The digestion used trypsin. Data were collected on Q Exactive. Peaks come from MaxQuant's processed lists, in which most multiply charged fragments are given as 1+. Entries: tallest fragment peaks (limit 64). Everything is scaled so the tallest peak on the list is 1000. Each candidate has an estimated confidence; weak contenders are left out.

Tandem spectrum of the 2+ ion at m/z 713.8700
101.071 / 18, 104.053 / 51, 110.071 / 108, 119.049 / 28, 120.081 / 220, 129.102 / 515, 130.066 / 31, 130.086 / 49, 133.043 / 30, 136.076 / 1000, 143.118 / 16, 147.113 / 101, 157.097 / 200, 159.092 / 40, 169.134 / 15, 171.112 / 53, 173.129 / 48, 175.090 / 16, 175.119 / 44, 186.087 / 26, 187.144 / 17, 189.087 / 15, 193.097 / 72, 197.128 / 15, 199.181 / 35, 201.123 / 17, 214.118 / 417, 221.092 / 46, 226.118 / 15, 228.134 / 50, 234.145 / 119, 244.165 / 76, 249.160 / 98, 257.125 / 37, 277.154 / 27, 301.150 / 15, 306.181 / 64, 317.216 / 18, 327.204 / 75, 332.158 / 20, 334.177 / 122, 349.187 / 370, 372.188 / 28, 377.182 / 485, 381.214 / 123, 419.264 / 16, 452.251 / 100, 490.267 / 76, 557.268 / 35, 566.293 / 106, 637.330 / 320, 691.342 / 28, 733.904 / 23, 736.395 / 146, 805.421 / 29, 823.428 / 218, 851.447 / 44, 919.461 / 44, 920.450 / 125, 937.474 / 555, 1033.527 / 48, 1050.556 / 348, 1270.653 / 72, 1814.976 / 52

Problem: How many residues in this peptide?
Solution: Residue count: 13.

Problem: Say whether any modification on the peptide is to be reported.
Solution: Yes, specifically carbamylation on the N-terminus.

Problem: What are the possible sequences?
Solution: {"[+43.0058]-LGYINSVANAFSK": "fairly high"}

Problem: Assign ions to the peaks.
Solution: Imm-Y (136.076) | y9 (937.474) | a1 (129.102) | b3 (377.182) | b2 (214.118) | a3 (349.187) | y10 (1050.556) | y6 (637.330) | Imm-F (120.081) | y8 (823.428) | b1 (157.097) | y7 (736.395) | y9-NH3 (920.450) | y3 (381.214) | internal GYI (334.177) | y2 (234.145) | y5 (566.293) | y1 (147.113) | y4 (452.251) | internal YI-CO (249.160) | b4 (490.267) | internal GY-CO (193.097) | y12 (1270.653) | internal VA (171.112) | internal IN (228.134) | y1-NH3 (130.086) | y10-NH3 (1033.527) | internal GY (221.092) | y9-H2O (919.461) | internal ANA (257.125) | y8-H2O (805.421) | b6 (691.342) | internal NSVA (372.188) | internal YI (277.154) | internal AN (186.087) | internal VA-CO (143.118) | internal NSV (301.150)